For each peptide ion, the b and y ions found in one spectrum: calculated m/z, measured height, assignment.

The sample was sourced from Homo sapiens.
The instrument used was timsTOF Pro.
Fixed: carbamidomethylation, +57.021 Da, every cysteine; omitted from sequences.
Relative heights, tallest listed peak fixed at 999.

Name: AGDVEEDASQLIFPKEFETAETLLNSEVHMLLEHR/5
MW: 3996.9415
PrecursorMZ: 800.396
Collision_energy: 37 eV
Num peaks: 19
244.093 784 b3
554.305 67 y4
601.246 548 b6
667.389 955 y5
682.841 488 y11++
716.273 525 b7
739.383 777 y12++
787.310 644 b8
795.925 511 y13++
846.448 422 y14++
874.342 363 b9
910.970 533 y15++
946.488 451 y16++
997.012 385 y17++
1003.473 570 b18++
1115.485 999 b11
1163.599 422 y9
1250.631 377 y10
1375.638 525 b13

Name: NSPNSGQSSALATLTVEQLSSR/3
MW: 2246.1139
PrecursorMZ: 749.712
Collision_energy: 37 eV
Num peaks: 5
462.267 812 y4
719.368 774 y6
818.437 587 y7
859.354 999 b9
919.484 262 y8

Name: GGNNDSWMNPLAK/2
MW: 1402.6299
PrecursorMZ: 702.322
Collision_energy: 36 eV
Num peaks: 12
343.136 736 b4
428.287 999 y4
458.163 563 b5
542.330 699 y5
673.370 781 y6
731.274 209 b7
859.449 500 y7
862.315 490 b8
946.482 608 y8
976.358 463 b9
1061.508 545 y9
1175.551 681 y10

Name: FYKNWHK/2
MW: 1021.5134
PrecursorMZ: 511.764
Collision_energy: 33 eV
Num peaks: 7
284.172 413 y2
439.234 574 b3
470.251 383 y3
584.294 999 y4
712.389 353 y5
875.452 377 y6
876.415 359 b6

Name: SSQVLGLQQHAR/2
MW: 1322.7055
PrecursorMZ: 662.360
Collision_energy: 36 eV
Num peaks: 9
383.215 68 y3
402.198 897 b4
511.274 517 y4
639.332 150 y5
752.416 408 y6
809.438 999 y7
922.522 496 y8
941.505 279 b9
1021.590 435 y9

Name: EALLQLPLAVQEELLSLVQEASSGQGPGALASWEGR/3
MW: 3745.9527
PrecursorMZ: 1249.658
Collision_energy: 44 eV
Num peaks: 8
361.183 429 y3
634.294 595 y5
668.398 660 b6
705.331 660 y6
1043.527 405 y10
1100.548 91 y11
1100.553 999 y22++
1660.952 330 b15

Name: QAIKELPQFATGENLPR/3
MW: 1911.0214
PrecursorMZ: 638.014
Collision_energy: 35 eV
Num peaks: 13
390.734 525 b7++
454.764 578 b8++
499.299 331 y4
563.816 824 b10++
570.325 376 b5
628.341 363 y5
683.409 84 b6
685.363 765 y6
780.461 610 b7
786.410 700 y7
857.448 999 y8
1004.516 415 y9
1132.575 123 y10

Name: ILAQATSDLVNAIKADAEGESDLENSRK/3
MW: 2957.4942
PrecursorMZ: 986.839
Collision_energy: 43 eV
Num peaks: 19
227.175 941 b2
298.213 611 b3
303.214 74 y2
497.308 438 b5
504.289 74 y4
567.773 74 y10++
598.356 685 b6
746.416 231 y6
824.892 595 y15++
913.499 454 b9
973.974 595 y18++
1080.051 528 y20++
1137.564 380 y21++
1181.080 429 y22++
1228.114 74 b24++
1231.604 999 y23++
1285.135 74 b25++
1331.152 479 y25++
1366.670 74 y26++

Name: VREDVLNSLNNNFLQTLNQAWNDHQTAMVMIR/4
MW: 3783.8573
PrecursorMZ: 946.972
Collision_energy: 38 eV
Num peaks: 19
513.783 349 b9++
599.315 382 b5
658.316 942 y11++
684.847 828 b12++
712.399 382 b6
758.381 89 b13++
814.923 715 b14++
826.442 325 b7
913.474 503 b8
949.496 999 y8
964.467 333 y16++
986.018 934 b17++
1014.991 625 y17++
1026.558 349 b9
1079.020 73 y18++
1135.562 747 y19++
1142.588 333 b20++
1315.625 374 y11
1323.139 820 y22++

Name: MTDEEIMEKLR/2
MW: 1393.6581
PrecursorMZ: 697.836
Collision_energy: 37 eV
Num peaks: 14
233.095 703 b2
348.122 999 b3
416.298 373 y3
477.165 837 b4
545.341 654 y4
606.208 711 b5
676.381 633 y5
719.292 204 b6
789.465 795 y6
850.332 289 b7
918.508 661 y7
1047.550 338 y8
1162.577 281 y9
1263.625 169 y10

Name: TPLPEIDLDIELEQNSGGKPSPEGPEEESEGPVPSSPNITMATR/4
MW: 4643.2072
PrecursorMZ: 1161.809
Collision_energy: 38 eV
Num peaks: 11
347.204 579 y3
452.239 435 y8++
587.798 999 y11++
685.858 110 y13++
903.472 225 y8
994.509 245 b9
1025.521 609 b19++
1093.008 320 y21++
1174.589 305 y11
1370.710 325 y13
1609.249 400 b30++

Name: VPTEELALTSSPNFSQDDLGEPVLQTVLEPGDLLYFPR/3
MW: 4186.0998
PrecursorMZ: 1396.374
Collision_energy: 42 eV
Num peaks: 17
419.240 579 y3
582.303 355 y4
695.388 579 y5
740.383 703 b7
824.441 545 y14++
853.467 408 b8
954.514 467 b9
979.043 762 y17++
1043.565 191 y18++
1077.573 999 y9
1128.578 66 b11
1128.617 592 y20++
1206.615 223 y10
1319.699 309 y11
1418.768 421 y12
1530.272 440 y27++
1647.874 572 y14